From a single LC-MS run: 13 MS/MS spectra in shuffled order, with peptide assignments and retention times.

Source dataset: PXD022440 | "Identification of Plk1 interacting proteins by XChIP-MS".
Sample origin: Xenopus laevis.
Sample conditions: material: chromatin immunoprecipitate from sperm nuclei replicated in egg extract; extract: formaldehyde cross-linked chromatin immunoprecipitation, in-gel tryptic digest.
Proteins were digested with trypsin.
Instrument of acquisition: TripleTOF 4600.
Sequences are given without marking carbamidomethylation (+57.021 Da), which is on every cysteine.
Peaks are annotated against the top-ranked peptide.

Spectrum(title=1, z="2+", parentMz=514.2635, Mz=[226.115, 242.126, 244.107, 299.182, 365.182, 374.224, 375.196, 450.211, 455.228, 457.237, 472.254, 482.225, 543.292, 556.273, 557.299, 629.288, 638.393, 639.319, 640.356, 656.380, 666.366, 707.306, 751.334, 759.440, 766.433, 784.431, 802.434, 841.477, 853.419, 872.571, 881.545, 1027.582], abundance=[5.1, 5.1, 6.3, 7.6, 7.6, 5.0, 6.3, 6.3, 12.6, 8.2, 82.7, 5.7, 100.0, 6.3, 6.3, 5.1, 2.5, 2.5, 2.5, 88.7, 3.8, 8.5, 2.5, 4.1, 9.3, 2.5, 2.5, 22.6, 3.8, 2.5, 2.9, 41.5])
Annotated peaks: 375.196 = y3; 472.254 = y4; 543.292 = y5; 656.380 = y6; 784.431 = y7; 556.273 = b6; 853.419 = b9; 455.228 = y4-NH3; 766.433 = y7-H2O
Shortlist: {"GEGQLAPAER": "99%"}
RT (min): 29.9

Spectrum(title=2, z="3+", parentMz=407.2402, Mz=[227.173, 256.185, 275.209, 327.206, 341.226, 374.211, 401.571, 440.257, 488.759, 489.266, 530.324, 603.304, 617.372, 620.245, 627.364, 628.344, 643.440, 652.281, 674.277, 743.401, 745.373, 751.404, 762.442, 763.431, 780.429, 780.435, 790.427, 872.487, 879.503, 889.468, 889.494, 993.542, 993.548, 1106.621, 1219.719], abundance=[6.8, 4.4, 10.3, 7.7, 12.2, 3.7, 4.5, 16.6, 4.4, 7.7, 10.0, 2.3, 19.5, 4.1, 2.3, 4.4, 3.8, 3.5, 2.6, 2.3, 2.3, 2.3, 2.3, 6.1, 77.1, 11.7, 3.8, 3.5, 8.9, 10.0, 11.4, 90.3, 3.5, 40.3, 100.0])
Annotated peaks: 275.209 = y2; 617.372 = y5; 780.429 = y6; 879.503 = y7; 440.257 = y7 2+; 993.542 = y8; 1106.621 = y9; 227.173 = b2; 341.226 = b3; 488.759 = y8-NH3 2+; 401.571 = parent-NH3 3+; 1219.719 = parent; 327.206 = internal LNV
Shortlist: {"LLNVYNEVKK": "99%"}
RT (min): 55.2

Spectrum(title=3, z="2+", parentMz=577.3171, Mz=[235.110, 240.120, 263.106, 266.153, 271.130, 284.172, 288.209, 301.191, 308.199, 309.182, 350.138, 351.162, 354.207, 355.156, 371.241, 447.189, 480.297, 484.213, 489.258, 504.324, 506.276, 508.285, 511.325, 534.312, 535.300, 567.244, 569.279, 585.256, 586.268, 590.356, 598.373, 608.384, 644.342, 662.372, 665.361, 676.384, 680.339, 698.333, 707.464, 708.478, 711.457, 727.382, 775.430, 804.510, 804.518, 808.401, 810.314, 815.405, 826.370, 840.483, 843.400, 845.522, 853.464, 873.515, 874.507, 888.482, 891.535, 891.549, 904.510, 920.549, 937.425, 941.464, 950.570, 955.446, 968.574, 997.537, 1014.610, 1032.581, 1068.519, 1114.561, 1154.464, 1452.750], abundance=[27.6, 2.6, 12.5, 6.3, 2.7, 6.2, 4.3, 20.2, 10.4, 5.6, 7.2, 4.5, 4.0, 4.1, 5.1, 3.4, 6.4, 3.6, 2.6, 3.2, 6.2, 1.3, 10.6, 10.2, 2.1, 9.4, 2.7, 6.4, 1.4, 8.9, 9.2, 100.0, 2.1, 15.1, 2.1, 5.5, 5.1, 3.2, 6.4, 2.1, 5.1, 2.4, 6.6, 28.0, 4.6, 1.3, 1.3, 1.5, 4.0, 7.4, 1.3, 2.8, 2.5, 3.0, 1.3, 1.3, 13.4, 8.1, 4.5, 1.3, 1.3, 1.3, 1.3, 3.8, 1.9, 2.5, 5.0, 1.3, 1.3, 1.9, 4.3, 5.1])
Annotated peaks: 301.191 = y3; 511.325 = y5; 608.384 = y6; 707.464 = y7; 804.510 = y8; 891.535 = y9; 263.106 = b2; 350.138 = b3; 447.189 = b4; 853.464 = b8; 873.515 = y9-H2O; 874.507 = y9-NH3; 235.110 = a2; 308.199 = internal PPL; 504.324 = internal PVPPL
Shortlist: {"DFSPVPPLPGK": "99%"}
RT (min): 107.2

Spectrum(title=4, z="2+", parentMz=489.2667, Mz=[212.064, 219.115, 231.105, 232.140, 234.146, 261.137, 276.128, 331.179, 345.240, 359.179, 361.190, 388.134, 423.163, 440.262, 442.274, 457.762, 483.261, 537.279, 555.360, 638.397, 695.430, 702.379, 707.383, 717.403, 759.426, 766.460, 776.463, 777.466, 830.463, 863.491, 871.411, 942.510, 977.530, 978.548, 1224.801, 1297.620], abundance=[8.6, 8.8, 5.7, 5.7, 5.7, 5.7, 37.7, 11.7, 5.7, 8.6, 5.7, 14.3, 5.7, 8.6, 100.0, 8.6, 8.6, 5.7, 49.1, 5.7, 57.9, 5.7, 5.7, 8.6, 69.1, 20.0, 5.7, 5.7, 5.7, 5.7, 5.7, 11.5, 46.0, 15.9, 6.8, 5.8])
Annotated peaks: 232.140 = y2; 442.274 = y4; 555.360 = y5; 759.426 = y7; 830.463 = y8; 219.115 = b2; 423.163 = b4; 638.397 = y6-CH4SO; 766.460 = y8-CH4SO
Shortlist: {"FAGM[+15.9949]IPLGR": "99%"}
RT (min): 76.5

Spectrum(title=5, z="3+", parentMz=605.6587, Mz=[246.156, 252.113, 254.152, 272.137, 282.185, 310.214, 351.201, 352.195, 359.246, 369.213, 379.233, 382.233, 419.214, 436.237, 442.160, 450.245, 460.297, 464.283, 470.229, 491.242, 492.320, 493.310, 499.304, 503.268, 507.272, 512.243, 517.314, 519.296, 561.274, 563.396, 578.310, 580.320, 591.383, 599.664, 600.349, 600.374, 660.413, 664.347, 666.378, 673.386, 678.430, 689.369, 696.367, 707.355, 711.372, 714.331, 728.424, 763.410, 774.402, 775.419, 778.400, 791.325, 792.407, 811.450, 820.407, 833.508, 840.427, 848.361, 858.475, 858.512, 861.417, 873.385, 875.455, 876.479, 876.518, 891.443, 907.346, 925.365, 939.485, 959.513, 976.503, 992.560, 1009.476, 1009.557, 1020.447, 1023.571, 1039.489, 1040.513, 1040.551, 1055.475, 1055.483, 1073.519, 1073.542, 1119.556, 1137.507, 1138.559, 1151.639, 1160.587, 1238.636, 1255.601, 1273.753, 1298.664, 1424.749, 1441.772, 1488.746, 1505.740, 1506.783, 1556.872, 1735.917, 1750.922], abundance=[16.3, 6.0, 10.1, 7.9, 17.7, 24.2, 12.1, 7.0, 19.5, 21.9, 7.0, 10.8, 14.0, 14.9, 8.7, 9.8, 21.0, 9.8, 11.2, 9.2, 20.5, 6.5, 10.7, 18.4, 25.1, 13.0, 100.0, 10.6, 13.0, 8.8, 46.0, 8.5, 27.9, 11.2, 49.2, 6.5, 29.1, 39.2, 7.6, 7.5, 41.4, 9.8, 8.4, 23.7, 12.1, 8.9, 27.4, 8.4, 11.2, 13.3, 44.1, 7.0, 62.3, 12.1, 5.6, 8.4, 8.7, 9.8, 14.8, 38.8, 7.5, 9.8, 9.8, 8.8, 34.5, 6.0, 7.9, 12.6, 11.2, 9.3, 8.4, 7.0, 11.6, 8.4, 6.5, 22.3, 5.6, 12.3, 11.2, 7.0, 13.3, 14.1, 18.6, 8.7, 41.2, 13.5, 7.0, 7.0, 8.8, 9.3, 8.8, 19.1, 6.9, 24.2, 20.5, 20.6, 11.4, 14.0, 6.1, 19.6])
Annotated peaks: 246.156 = y2; 359.246 = y3; 517.314 = y5; 664.347 = y6; 792.407 = y7; 470.229 = y8 2+; 1040.513 = y9; 1505.740 = y14; 310.214 = b3; 591.383 = b6; 678.430 = b7; 876.518 = b9; 1023.571 = b10; 1151.639 = b11; 1298.664 = b12; 499.304 = y5-H2O; 600.349 = y6-CH4SO; 774.402 = y7-H2O; 512.243 = y9-NH3 2+; 1073.542 = y10-CH4SO; 1119.556 = y10-H2O; 1160.587 = y11-CH4SO; 1488.746 = y14-NH3; 460.297 = b5-H2O; 660.413 = b7-H2O; 858.512 = b9-H2O; 563.396 = a6; 599.664 = parent-H2O 3+; 282.185 = internal LPA; 369.213 = internal PALS; 379.233 = internal PLPA; 492.320 = internal PLPAL
Shortlist: {"VPLPALSPTM[+15.9949]QM[+15.9949]GTIAR": "99%"}
RT (min): 100.2

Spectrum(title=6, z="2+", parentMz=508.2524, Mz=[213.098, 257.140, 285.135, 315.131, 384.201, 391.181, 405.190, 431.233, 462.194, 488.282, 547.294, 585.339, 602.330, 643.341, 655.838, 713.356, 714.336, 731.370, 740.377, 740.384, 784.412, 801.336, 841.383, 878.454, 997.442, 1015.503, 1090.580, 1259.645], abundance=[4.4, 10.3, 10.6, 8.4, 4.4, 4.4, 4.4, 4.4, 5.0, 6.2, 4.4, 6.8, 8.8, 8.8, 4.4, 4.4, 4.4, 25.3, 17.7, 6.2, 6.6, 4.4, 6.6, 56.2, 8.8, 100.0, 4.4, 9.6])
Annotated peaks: 488.282 = y4; 602.330 = y5; 731.370 = y6; 878.454 = y7; 285.135 = b2; 841.383 = b7; 713.356 = y6-H2O; 714.336 = y6-NH3; 257.140 = a2; 1015.503 = parent; 315.131 = internal ENA
Shortlist: {"HFENAIER": "99%"}
RT (min): 29.1

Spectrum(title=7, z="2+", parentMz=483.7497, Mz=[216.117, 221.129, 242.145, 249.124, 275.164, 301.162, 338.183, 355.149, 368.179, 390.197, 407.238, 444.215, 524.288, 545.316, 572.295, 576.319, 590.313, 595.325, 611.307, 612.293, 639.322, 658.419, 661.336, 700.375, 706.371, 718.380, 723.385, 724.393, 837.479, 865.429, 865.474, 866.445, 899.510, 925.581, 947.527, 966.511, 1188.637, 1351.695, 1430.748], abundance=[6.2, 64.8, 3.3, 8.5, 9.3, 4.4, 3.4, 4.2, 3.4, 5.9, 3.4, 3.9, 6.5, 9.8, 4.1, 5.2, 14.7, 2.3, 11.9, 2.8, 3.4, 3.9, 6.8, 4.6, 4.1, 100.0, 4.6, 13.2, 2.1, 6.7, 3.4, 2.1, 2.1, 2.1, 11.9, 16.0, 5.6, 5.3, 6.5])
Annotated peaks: 390.197 = y3; 590.313 = y5; 718.380 = y7; 865.429 = y8; 249.124 = b2; 572.295 = y5-H2O; 700.375 = y7-H2O; 221.129 = a2
Shortlist: {"TFGASLDQK": "90%"}
RT (min): 47.6

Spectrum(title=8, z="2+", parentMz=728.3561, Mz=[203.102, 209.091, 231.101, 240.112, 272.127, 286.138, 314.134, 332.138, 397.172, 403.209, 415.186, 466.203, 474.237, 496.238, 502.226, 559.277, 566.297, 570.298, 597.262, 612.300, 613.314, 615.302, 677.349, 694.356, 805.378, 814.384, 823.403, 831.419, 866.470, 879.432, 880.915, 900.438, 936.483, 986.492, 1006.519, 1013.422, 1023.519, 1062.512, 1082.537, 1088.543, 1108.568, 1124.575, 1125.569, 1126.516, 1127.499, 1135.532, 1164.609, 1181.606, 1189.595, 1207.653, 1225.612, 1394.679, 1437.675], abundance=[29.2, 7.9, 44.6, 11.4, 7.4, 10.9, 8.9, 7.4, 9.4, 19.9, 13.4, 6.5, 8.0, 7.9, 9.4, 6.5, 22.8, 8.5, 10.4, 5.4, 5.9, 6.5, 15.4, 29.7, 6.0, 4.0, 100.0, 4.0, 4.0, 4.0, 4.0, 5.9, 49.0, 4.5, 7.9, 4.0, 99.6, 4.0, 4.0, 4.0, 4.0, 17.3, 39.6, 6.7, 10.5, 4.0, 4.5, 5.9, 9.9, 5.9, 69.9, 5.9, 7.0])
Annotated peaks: 566.297 = y4; 694.356 = y5; 823.403 = y6; 936.483 = y7; 1023.519 = y8; 1124.575 = y9; 1225.612 = y10; 613.314 = y10 2+; 231.101 = b2; 805.378 = y6-H2O; 314.134 = b3-H2O; 415.186 = b4-H2O; 502.226 = b5-H2O; 615.302 = b6-H2O; 1135.532 = b10-NH3; 203.102 = a2
Shortlist: {"TETTSLEQYVER": "99%"}
RT (min): 80.4

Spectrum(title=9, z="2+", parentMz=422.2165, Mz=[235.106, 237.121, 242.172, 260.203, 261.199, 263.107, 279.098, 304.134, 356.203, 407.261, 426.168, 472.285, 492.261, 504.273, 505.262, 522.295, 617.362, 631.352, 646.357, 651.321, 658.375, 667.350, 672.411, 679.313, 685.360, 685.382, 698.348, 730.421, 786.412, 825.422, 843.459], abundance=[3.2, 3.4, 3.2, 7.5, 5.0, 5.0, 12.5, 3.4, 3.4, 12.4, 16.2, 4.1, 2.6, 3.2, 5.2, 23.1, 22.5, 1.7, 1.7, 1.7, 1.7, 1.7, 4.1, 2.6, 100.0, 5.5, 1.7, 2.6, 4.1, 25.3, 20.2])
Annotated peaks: 407.261 = y3; 522.295 = y4; 685.360 = y5; 786.412 = y6; 504.273 = y4-H2O; 505.262 = y4-NH3; 667.350 = y5-H2O; 304.134 = b3-H2O; 679.313 = b6-H2O; 279.098 = internal YD; 426.168 = internal YDF
Shortlist: {"GTYDFLK": "99%"}
RT (min): 75.8

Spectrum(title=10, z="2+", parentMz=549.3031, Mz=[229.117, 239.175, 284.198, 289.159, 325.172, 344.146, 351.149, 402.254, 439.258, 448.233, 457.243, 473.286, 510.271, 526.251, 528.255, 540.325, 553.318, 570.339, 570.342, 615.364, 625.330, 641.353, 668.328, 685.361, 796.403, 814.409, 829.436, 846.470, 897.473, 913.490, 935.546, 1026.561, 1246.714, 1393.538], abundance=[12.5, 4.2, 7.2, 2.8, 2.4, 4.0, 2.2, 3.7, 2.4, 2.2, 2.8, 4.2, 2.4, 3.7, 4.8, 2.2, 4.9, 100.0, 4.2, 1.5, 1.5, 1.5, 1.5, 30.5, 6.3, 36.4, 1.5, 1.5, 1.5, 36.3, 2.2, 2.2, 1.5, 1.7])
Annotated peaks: 289.159 = y2; 402.254 = y3; 473.286 = y4; 570.339 = y5; 685.361 = y6; 814.409 = y7; 913.490 = y8; 457.243 = y8 2+; 1026.561 = y9; 284.198 = b3; 625.330 = b6; 553.318 = y5-NH3; 796.403 = y7-H2O; 448.233 = y8-H2O 2+; 229.117 = internal VE; 344.146 = internal VED
Shortlist: {"ALVEDPALNR": "99%"}
RT (min): 66.3

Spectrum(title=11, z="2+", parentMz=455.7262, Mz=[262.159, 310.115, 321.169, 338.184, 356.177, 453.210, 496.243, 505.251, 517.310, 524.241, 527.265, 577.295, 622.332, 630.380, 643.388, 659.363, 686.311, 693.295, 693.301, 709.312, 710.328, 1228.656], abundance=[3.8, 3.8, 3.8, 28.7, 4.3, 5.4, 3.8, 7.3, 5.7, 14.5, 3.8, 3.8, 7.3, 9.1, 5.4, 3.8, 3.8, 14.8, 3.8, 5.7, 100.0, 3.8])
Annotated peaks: 338.184 = y2; 453.210 = y3; 524.241 = y4; 710.328 = y5; 693.301 = y5-NH3
Shortlist: {"SIWADYR": "99%"}
RT (min): 71.1

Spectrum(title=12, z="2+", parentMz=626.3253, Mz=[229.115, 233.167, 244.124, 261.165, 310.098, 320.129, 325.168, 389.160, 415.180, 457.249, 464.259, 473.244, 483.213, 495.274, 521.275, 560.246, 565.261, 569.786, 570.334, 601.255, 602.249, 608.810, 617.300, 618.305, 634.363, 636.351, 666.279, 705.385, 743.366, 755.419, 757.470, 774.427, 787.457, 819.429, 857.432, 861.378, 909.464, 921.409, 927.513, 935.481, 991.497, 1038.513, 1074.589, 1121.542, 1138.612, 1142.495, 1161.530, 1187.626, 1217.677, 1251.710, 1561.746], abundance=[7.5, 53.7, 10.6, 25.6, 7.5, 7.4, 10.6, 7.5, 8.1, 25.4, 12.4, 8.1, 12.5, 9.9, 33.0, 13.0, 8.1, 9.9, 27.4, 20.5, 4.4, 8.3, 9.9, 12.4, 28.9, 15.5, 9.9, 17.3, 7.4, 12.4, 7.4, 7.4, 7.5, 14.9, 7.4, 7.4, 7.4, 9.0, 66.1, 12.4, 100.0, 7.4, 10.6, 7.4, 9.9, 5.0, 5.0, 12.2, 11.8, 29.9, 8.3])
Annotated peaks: 464.259 = y4; 521.275 = y5; 634.363 = y6; 705.385 = y7; 819.429 = y8; 991.497 = y10; 569.786 = y11 2+; 261.165 = b2; 1121.542 = y11-NH3; 601.255 = b6-NH3; 233.167 = a2; 320.129 = internal FGD
Shortlist: {"LFGDNALGM[+15.9949]AVK": "99%"}
RT (min): 90.3

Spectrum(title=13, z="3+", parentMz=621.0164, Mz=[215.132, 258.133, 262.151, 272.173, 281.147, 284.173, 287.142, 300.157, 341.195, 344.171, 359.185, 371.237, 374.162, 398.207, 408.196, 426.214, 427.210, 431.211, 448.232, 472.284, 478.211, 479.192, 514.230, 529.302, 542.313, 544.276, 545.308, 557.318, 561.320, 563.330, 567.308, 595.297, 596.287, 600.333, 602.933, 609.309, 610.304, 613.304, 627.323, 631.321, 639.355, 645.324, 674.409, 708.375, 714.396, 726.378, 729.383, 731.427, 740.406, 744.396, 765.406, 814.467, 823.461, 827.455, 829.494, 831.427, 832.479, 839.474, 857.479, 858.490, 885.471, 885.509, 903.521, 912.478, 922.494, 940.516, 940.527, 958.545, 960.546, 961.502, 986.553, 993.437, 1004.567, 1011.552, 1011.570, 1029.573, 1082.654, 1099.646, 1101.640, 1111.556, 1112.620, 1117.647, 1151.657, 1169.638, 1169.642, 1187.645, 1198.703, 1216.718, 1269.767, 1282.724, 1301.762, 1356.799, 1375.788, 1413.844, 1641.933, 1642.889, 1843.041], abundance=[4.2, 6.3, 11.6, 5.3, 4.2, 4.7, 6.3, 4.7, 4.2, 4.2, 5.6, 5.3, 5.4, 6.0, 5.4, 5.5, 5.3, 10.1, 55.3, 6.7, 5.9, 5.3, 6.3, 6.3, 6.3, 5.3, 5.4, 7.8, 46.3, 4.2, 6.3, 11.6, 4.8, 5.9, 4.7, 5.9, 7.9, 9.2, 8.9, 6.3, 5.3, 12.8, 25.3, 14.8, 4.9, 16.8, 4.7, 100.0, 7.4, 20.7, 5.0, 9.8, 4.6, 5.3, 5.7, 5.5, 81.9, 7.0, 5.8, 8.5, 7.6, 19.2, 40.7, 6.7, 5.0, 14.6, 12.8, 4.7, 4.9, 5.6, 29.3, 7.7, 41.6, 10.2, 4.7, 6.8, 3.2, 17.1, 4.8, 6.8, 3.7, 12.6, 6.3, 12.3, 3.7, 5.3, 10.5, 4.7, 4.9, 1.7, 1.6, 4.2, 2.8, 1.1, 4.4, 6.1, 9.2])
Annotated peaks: 262.151 = y2; 448.232 = y3; 561.320 = y4; 674.409 = y5; 731.427 = y6; 832.479 = y7; 903.521 = y8; 1004.567 = y9; 1117.647 = y10; 1216.718 = y11; 645.324 = b7; 744.396 = b8; 857.479 = b9; 958.545 = b10; 1029.573 = b11; 1187.645 = b13; 431.211 = y3-NH3; 714.396 = y6-NH3; 814.467 = y7-H2O; 885.509 = y8-H2O; 986.553 = y9-H2O; 1099.646 = y10-H2O; 1198.703 = y11-H2O; 600.333 = y11-NH3 2+; 1269.767 = y12-H2O; 1356.799 = y13-H2O; 1642.889 = y16-H2O; 627.323 = b7-H2O; 726.378 = b8-H2O; 839.474 = b9-H2O; 940.516 = b10-H2O; 1011.552 = b11-H2O; 1112.620 = b12-H2O; 1169.638 = b13-H2O; 1282.724 = b14-H2O
Shortlist: {"LSTGQSAVLTATGLIWSR": "99%"}
RT (min): 138.4